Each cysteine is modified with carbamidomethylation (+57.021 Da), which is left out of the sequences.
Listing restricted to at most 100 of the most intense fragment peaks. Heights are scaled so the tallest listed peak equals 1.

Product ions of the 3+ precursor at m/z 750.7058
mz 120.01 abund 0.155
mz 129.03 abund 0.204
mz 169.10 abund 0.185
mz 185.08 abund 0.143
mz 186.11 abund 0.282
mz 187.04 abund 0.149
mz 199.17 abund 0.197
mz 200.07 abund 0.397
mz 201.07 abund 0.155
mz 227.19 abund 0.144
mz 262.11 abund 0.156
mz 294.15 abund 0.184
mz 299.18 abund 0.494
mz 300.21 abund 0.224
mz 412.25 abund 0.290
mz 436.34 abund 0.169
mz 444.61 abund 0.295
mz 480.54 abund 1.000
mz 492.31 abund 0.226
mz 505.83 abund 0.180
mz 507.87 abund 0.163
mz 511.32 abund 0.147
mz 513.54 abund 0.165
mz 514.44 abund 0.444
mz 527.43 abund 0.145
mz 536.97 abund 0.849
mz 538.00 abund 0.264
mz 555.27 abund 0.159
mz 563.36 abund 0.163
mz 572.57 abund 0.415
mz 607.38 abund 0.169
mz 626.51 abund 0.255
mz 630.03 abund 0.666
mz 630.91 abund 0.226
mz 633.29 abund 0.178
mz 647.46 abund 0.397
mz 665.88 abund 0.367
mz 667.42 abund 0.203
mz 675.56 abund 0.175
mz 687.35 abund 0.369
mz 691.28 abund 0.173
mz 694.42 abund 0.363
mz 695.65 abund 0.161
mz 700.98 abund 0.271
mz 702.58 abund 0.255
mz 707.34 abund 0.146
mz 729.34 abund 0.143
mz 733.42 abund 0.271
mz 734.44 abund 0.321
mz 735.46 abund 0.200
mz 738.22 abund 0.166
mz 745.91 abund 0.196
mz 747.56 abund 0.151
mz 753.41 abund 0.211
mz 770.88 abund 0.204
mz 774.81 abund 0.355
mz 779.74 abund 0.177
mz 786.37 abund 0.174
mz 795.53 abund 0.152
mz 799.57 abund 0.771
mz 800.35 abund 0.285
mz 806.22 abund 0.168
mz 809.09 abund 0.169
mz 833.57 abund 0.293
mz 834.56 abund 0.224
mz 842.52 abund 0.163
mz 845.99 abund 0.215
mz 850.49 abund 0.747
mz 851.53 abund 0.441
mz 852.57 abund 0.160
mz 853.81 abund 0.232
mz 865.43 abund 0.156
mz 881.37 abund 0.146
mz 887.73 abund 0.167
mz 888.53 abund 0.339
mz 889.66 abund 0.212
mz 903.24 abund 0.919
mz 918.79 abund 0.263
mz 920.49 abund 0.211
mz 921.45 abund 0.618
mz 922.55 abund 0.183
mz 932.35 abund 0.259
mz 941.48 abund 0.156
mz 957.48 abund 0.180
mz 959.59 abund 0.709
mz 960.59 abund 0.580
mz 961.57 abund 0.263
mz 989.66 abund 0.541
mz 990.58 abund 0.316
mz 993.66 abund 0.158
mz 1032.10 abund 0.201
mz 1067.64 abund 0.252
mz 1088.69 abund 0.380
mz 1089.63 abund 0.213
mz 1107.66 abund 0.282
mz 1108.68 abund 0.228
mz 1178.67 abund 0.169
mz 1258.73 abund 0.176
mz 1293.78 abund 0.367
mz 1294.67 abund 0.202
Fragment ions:
ion	m/z
Imm-F	120.01
y2	262.11
b4-H2O	436.34
b9++	480.54
y4	492.31
a5	527.43
b10++	536.97
b11++	572.57
y5	607.38
b6	626.51
b12++	630.03
y6	694.42
b14++	700.98
y7-H2O	733.42
y8	850.49
y8 iso1	851.53
b8	888.53
b8 iso1	889.66
y9	921.45
y9 iso1	922.55
b9	959.59
y11	1107.66
y11 iso1	1108.68
y12	1178.67
b12	1258.73
Plausible peptides: {"RLPSTAFDALADAAVGSDTESR": 0.99}
PTMs: none | Monoisotopic mass: 2249.0924 Da | Intensity explained: 33% | Bonds covered: 12 of 21 | Species: Toxoplasma gondii | Neutral mass: 2249.096 Da | Residues whose order the peaks leave open: R1-A6, F7-D8, V15-G16, T19-E20, S21-R22

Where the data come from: Source species: Toxoplasma gondii. Peptides were produced with trypsin as the protease. Mass spectrometer used: Orbitrap Eclipse. Fragment tolerance: 0.5 m/z.